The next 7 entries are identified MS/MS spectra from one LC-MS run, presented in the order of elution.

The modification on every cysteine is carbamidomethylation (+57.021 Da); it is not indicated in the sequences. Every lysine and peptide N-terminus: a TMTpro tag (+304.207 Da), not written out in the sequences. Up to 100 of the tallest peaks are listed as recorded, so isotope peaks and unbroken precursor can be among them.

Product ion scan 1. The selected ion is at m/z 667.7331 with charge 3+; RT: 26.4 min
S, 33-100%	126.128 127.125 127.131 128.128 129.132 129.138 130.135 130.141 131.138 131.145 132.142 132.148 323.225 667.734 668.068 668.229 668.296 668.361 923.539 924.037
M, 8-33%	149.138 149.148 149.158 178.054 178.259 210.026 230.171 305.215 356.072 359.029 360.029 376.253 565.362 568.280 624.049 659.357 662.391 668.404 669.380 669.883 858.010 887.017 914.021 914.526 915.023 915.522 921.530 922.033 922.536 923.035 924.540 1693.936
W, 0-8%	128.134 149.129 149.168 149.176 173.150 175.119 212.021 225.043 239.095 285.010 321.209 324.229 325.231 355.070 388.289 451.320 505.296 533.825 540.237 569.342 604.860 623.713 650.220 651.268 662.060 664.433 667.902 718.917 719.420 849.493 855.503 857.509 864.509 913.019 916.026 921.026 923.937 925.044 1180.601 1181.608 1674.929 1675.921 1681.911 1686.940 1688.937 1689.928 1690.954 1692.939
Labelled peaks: 565.36 (y2), 664.43 (y3), 864.51 (y5), 376.25 (b1), 505.30 (b2), 533.83 (b4^2), 569.34 (b5^2), 604.86 (b6^2), 669.38 (b7^2), 718.92 (b8^2), 662.06 (precursor-17^3), 667.73 (precursor^3), 305.22 (whole tag), 126.13 (reporter ion), 127.13 (reporter ion), 127.13 (reporter ion), 128.13 (reporter ion), 128.13 (reporter ion), 129.13 (reporter ion), 129.14 (reporter ion), 130.14 (reporter ion), 130.14 (reporter ion), 131.14 (reporter ion), 131.15 (reporter ion), 132.14 (reporter ion), 132.15 (reporter ion), 668.07 (precursor^3 M+1), 669.88 (b7^2 M+1), 719.42 (b8^2 M+1)
Best match: AEKEAAEVKN (confidence 0.90)
Share of listed intensity explained: 52% | Residues the ladder does not order: K3-E4, K9-N10

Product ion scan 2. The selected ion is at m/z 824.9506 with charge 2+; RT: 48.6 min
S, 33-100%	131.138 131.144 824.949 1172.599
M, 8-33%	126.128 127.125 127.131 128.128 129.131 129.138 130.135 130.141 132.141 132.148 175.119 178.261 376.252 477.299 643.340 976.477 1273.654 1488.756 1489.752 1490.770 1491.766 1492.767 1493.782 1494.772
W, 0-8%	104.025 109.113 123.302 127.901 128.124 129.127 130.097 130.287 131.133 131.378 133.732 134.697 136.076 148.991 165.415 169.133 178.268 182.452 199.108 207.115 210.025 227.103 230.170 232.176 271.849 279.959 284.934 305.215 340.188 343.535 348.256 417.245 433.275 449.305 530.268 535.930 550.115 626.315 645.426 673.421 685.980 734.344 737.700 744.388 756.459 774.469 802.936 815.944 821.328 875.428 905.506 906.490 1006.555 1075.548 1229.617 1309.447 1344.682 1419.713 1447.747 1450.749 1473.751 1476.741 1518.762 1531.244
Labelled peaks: 175.12 (y1), 417.25 (y3), 643.34 (y5), 744.39 (y6), 875.43 (y7), 976.48 (y8), 1075.55 (y9), 1172.60 (y10), 1273.65 (y11), 376.25 (b1), 477.30 (b2), 673.42 (b4), 774.47 (b5), 905.51 (b6), 1006.56 (b7), 626.32 (y5-17), 756.46 (b5-18), 348.26 (a1), 449.31 (a2), 645.43 (a4), 815.94 (precursor-18^2), 824.95 (precursor^2), 199.11 (int. TP), 227.10 (int. PE), 340.19 (int. PEI), 530.27 (int. PVTMT), 305.22 (whole tag), 126.13 (reporter ion), 127.13 (reporter ion), 127.13 (reporter ion), 128.12 (reporter ion), 128.13 (reporter ion), 129.13 (reporter ion), 129.13 (reporter ion), 129.14 (reporter ion), 130.14 (reporter ion), 130.14 (reporter ion), 131.13 (reporter ion), 131.14 (reporter ion), 131.14 (reporter ion), 132.14 (reporter ion), 132.15 (reporter ion)
Best match: ATPVTMTPEIER (confidence 0.99)
Share of listed intensity explained: 70% | Residues the ladder does not order: P8-E9, I10-E11

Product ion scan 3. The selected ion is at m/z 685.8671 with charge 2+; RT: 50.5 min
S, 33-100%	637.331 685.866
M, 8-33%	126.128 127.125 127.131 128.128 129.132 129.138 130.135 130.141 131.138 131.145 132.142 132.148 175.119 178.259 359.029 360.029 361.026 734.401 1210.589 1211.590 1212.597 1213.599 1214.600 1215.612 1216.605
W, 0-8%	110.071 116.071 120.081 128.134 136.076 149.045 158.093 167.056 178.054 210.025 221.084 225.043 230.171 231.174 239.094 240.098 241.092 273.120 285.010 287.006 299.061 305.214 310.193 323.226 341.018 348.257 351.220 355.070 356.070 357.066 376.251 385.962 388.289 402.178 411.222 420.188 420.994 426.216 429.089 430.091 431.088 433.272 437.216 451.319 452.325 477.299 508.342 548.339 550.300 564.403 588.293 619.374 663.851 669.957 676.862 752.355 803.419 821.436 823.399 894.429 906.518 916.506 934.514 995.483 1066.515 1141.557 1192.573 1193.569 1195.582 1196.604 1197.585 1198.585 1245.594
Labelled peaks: 175.12 (y1), 437.22 (y3), 550.30 (y4), 637.33 (y5), 752.36 (y6), 823.40 (y7), 894.43 (y8), 995.48 (y9), 376.25 (b1), 477.30 (b2), 548.34 (b3), 619.37 (b4), 734.40 (b5), 821.44 (b6), 934.51 (b7), 1196.60 (b9), 158.09 (y1-17), 273.12 (y2-17), 420.19 (y3-17), 803.42 (b6-18), 916.51 (b7-18), 348.26 (a1), 906.52 (a7), 676.86 (precursor-18^2), 685.87 (precursor^2), 120.08 (Imm-F), 305.21 (whole tag), 126.13 (reporter ion), 127.13 (reporter ion), 127.13 (reporter ion), 128.13 (reporter ion), 128.13 (reporter ion), 129.13 (reporter ion), 129.14 (reporter ion), 130.14 (reporter ion), 130.14 (reporter ion), 131.14 (reporter ion), 131.15 (reporter ion), 132.14 (reporter ion), 132.15 (reporter ion)
Best match: ATAADSLFDR (confidence 0.99)
Share of listed intensity explained: 64% | Residues the ladder does not order: F8-D9

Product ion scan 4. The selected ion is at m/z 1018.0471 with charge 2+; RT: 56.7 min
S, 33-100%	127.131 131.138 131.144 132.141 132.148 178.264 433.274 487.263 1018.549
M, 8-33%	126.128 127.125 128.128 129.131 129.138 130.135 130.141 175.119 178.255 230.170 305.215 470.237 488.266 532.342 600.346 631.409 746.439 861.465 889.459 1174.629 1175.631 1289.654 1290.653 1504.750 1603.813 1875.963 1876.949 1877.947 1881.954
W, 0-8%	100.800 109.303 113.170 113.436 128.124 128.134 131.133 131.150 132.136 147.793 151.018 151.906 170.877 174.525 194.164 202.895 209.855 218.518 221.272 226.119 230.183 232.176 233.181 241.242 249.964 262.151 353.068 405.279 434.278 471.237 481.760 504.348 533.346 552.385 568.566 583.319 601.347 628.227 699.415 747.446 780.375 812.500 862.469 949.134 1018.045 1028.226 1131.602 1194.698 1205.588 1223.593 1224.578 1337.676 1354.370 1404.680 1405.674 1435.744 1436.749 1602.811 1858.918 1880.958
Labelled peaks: 175.12 (y1), 262.15 (y2), 487.26 (y4), 600.35 (y5), 699.42 (y6), 812.50 (y7), 1174.63 (y10), 1289.65 (y11), 1404.68 (y12), 1602.81 (y14), 433.27 (b1), 532.34 (b2), 631.41 (b3), 746.44 (b4), 861.47 (b5), 1223.59 (b8), 1435.74 (b10), 470.24 (y4-17), 583.32 (y5-17), 1205.59 (b8-18), 405.28 (a1), 504.35 (a2), 1018.05 (precursor^2), 226.12 (int. PQ), 305.22 (whole tag), 126.13 (reporter ion), 127.13 (reporter ion), 127.13 (reporter ion), 128.12 (reporter ion), 128.13 (reporter ion), 128.13 (reporter ion), 129.13 (reporter ion), 129.14 (reporter ion), 130.14 (reporter ion), 130.14 (reporter ion), 131.13 (reporter ion), 131.14 (reporter ion), 131.14 (reporter ion), 131.15 (reporter ion), 132.14 (reporter ion), 132.14 (reporter ion), 132.15 (reporter ion), 434.28 (b1 M+1), 471.24 (y4-17 M+1), 488.27 (y4 M+1), 533.35 (b2 M+1), 601.35 (y5 M+1), 747.45 (b4 M+1), 862.47 (b5 M+1), 1175.63 (y10 M+1), 1436.75 (b10 M+1)
Best match: QVVDDTCTLVIPQSR (confidence 0.99)
Share of listed intensity explained: 69% | Residues the ladder does not order: T6-T8, P12-Q13

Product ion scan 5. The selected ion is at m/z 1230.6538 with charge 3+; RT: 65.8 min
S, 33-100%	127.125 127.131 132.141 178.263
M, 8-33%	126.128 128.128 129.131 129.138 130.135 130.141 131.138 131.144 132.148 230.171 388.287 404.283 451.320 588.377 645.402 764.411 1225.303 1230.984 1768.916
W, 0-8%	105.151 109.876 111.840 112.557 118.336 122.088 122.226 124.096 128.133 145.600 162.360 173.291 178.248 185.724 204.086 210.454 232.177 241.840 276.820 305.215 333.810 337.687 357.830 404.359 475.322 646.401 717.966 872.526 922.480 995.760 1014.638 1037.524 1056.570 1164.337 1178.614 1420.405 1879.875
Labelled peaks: 451.32 (y1), 588.38 (y2), 645.40 (y3), 872.53 (y5), 404.28 (b1), 475.32 (b2), 764.41 (b5), 922.48 (b7), 305.22 (whole tag), 126.13 (reporter ion), 127.13 (reporter ion), 127.13 (reporter ion), 128.13 (reporter ion), 128.13 (reporter ion), 129.13 (reporter ion), 129.14 (reporter ion), 130.14 (reporter ion), 130.14 (reporter ion), 131.14 (reporter ion), 131.14 (reporter ion), 132.14 (reporter ion), 132.15 (reporter ion), 646.40 (y3 M+1)
Best match: VASSDASNIEASIKEEDNSYVINGHK (confidence 0.90)
Share of listed intensity explained: 60% | Residues the ladder does not order: S3-D5, A6-S7, N8-V21, I22-N23

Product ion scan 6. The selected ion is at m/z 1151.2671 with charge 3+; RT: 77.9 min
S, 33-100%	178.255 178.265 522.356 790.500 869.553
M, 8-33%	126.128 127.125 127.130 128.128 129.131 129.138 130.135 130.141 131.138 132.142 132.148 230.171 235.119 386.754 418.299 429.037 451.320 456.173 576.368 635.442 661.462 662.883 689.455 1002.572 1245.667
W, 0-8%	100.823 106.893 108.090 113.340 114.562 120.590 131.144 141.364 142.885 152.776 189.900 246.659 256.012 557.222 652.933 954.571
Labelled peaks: 451.32 (y1), 522.36 (y2), 635.44 (y3), 386.75 (y4^2), 869.55 (y5), 662.88 (y10^2), 418.30 (b1), 576.37 (b3), 689.46 (b4), 790.50 (b5), 1002.57 (b7), 1245.67 (b10), 661.46 (a4), 235.12 (int. PH), 456.17 (int. PDGAD), 126.13 (reporter ion), 127.13 (reporter ion), 127.13 (reporter ion), 128.13 (reporter ion), 129.13 (reporter ion), 129.14 (reporter ion), 130.14 (reporter ion), 130.14 (reporter ion), 131.14 (reporter ion), 131.14 (reporter ion), 132.14 (reporter ion), 132.15 (reporter ion)
Best match: LGTITPDGADVYSFQEEGPVSDPHLAK (confidence 0.90)
Share of listed intensity explained: 68% | Residues the ladder does not order: G2-T3, P6-D7, G8-D10, V11-E17, G18-D22

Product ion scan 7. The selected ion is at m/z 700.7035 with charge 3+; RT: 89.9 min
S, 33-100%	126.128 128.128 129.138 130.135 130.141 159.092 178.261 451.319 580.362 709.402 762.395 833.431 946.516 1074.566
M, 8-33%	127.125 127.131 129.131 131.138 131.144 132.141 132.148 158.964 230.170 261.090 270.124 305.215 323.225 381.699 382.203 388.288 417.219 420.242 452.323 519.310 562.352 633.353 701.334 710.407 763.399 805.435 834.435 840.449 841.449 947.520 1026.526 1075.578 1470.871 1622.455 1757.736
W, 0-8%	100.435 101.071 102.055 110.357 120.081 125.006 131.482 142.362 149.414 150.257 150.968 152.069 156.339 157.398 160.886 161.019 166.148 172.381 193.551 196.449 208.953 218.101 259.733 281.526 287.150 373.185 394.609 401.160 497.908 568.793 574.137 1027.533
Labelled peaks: 451.32 (y1), 580.36 (y2), 709.40 (y3), 840.45 (y4), 1026.53 (y5), 420.24 (b1), 519.31 (b2), 633.35 (b3), 762.40 (b4), 833.43 (b5), 946.52 (b6), 1074.57 (b7), 562.35 (y2-18), 568.79 (y6-18^2), 805.44 (a5), 261.09 (int. ME), 101.07 (Imm-Q), 102.06 (Imm-E), 159.09 (Imm-W), 305.22 (whole tag), 126.13 (reporter ion), 127.13 (reporter ion), 127.13 (reporter ion), 128.13 (reporter ion), 129.13 (reporter ion), 129.14 (reporter ion), 130.14 (reporter ion), 130.14 (reporter ion), 131.14 (reporter ion), 131.14 (reporter ion), 132.14 (reporter ion), 132.15 (reporter ion), 452.32 (y1 M+1), 710.41 (y3 M+1), 763.40 (b4 M+1), 834.44 (b5 M+1), 841.45 (y4 M+1), 947.52 (b6 M+1), 1027.53 (y5 M+1), 1075.58 (b7 M+1)
Best match: DVNEAIQWMEEK (confidence 0.99)
Share of listed intensity explained: 74% | Residues the ladder does not order: none

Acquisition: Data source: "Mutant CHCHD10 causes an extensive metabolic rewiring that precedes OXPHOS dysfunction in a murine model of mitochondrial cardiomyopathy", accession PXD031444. The sample comes from Mus musculus. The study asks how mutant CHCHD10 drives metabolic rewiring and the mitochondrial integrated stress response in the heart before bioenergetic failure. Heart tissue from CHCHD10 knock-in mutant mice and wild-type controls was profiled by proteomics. Conditions of this sample: material: heart. Protease for the digest: trypsin. Data were collected with HCD fragmentation on Orbitrap Fusion Lumos.